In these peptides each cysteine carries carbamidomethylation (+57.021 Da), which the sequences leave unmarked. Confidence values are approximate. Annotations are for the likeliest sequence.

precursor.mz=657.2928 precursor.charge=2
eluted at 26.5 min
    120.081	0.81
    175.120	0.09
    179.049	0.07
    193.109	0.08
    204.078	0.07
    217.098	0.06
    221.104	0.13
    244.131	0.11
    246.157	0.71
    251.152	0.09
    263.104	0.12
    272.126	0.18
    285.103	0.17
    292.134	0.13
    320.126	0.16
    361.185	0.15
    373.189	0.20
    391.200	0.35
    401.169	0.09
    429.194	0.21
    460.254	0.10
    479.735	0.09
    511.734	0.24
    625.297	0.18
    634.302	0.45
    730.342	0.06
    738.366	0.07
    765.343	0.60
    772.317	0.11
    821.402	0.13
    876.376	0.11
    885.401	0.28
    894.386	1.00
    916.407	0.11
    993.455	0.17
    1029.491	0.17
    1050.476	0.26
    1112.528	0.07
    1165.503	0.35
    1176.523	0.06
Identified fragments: {"y1+": 179.049, "y2+": 292.134, "y3+": 429.194, "y6+": 730.342, "y8+": 916.407, "y9+": 1029.491, "y10+": 1176.523, "b2+": 285.103, "b7+": 772.317, "b8+": 885.401, "b9++": 511.734, "y10-CH4SO+": 1112.528, "b2-CH4SO+": 221.104, "b8-CH4SO+": 821.402, "precursor-CH4SO++": 625.297}
Matches:
1) HM[Oxidation]IADGMIHLC [high, 98%]
Error: -1.2 ppm
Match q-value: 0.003
Protein match: Histone-lysine N-methyltransferase SETD5 (SETD5, Q9C0A6)
Position in protein: 362-372
Taxon: Homo sapiens
Precursor neutral mass: 1312.571 Da

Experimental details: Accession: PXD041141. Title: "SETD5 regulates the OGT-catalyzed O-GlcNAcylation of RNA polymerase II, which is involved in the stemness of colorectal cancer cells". The biological material was derived from Homo sapiens. The sample: strain: HEK293T; material: cells, anti-FLAG immunoprecipitate (SETD5 gel band); genotype: Flag-SETD5 and OGT overexpression; treatment: Thiamet-G (OGA inhibitor); extract: anti-FLAG immunoprecipitation, in-gel tryptic digest. Cleavage enzyme: trypsin. Instrument used: Orbitrap Fusion Lumos. Fragmentation used: HCD.